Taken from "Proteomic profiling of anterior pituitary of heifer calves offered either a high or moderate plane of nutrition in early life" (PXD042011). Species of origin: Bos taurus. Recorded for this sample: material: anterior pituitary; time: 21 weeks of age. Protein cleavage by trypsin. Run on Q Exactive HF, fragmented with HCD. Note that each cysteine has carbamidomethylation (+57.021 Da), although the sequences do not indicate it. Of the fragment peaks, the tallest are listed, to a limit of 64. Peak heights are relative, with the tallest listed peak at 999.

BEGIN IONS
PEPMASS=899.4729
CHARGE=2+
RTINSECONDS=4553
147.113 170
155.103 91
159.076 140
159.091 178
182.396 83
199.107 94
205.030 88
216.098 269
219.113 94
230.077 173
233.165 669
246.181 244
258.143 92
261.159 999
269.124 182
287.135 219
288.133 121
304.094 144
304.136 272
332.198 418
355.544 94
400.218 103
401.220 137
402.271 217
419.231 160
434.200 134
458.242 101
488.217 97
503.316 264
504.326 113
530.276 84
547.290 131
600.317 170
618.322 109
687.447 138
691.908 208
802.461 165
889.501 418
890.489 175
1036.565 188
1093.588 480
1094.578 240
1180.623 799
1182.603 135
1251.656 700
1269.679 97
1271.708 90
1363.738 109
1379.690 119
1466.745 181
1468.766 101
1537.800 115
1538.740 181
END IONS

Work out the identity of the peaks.
m/z 147.11: y1 +K
m/z 246.18: y2 +V
m/z 402.27: y4 +GV
m/z 503.32: y5 +T
m/z 687.45: y7 +AL
m/z 802.46: y8 +D
m/z 889.50: y9 +S
m/z 1036.57: y10 +F
m/z 1093.59: y11 +G
m/z 1180.62: y12 +S
m/z 1251.66: y13 +A
m/z 1466.75: y15 +SQ
m/z 1537.80: y16 +A
m/z 261.16: b2 +IF
m/z 332.20: b3 +A
m/z 419.23: b4 +S
m/z 547.29: b5 +Q
m/z 618.32: b6 +A
m/z 401.22: b4-18
m/z 600.32: b6-18
m/z 233.17: a2
m/z 159.08: internal-AS
m/z 216.10: internal-SQ
m/z 219.11: internal-FA
m/z 258.14: internal-TGV
m/z 269.12: internal-ASQ-18
m/z 287.14: internal-ASQ
m/z 434.20: internal-FASQ

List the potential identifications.
IFASQASGFSDALTGVVK
ID confidence: near certain

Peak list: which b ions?
b2, b3, b4, b5 and b6.

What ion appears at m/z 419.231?
Peak m/z 419.231 -> b4: the first 4 residues (IFAS), charge 1+.

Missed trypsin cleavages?
No, none.

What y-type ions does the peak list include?
y1, y2, y4, y5, y7, y8, y9, y10, y11, y12, y13, y15 and y16.